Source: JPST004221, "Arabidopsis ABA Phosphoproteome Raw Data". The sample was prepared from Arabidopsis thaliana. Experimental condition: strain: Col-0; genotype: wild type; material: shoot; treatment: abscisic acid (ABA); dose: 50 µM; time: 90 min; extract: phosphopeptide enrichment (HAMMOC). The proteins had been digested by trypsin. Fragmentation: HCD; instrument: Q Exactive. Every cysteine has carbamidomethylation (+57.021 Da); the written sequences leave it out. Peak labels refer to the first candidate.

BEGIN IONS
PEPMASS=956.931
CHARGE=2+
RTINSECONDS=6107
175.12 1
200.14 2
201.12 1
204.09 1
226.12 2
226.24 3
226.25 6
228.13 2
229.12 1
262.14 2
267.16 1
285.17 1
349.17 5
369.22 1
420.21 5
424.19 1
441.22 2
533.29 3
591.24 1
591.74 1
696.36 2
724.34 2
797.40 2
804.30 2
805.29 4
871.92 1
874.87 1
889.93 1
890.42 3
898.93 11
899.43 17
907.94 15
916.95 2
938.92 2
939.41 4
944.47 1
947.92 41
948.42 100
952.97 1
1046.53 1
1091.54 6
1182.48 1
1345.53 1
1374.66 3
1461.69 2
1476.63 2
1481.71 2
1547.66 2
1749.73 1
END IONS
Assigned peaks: y2 +DK 262.14, y3 +S 349.17, y4 +A 420.21, y5 +L 533.29, y6 +Y 696.36, y7 +T 797.40, y8 +F 944.47, y9 +F 1091.54, y12 +PAD 1374.66, y13 +S 1461.69, b2 +QR 285.17, b2-H2O 267.16, b4-H3PO4 441.22, b7-H3PO4 724.34, b7-H2O 804.30, b7-NH3 805.29, b12-NH3 1476.63, b13-NH3 1547.66, b15-NH3 1749.73, b15-H2O++ 874.87, precursor-H3PO4++ 907.94, precursor-H2O++ 947.92, precursor-NH3++ 948.42
Peptide call: QRS(ph)SPADFFTYLASDK
Assignment confidence: 0.70
Close rivals: QRSS(ph)PADFFTYLASDK (0.25)
The doubt is over which residue is modified.
Measured neutral mass: 1911.847 Da